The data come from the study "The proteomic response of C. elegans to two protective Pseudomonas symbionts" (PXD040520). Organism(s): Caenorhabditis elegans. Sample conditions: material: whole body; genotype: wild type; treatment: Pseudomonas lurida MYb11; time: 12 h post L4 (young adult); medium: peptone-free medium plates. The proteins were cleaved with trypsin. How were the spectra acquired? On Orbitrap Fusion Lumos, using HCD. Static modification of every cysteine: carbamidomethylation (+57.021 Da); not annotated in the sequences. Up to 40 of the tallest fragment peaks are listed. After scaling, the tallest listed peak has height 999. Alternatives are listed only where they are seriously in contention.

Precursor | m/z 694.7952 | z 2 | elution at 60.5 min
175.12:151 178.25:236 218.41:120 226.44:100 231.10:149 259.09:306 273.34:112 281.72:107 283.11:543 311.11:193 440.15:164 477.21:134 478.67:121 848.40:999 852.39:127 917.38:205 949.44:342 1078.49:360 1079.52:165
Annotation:
175.12,y1
848.40,y7
949.44,y8
1078.49,y9
311.11,b2
440.15,b3
283.11,a2
231.10,int ET
Call: M(ox)YETPSCTIDR
ID confidence: 90%
Calculated mass: 1387.5748 Da
Mass error: +0.8 ppm
Share of listed intensity explained: 63%
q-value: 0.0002
Precursor neutral mass: 1387.576 Da